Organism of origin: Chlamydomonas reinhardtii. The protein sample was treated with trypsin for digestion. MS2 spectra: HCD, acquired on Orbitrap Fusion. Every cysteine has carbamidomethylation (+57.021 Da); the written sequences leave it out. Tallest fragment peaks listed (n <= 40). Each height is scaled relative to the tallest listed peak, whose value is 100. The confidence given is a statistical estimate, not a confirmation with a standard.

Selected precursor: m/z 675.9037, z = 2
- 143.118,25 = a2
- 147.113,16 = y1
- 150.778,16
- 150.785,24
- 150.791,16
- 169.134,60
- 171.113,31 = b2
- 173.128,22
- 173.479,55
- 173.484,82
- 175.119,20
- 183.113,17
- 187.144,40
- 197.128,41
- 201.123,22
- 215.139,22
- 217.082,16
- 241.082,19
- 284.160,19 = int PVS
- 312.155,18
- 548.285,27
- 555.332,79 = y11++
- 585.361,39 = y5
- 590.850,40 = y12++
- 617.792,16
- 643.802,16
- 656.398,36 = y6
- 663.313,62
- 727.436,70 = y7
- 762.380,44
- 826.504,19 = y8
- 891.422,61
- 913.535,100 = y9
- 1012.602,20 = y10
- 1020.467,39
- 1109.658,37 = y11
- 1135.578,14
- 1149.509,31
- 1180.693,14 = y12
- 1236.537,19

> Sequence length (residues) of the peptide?
Residue count: 14.

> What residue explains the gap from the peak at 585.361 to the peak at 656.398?
The peaks are 71.037 apart, matching alanine (A) with residue mass 71.037.

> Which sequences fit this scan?
AVAPVSVAAPVELK
Conf.: 0.99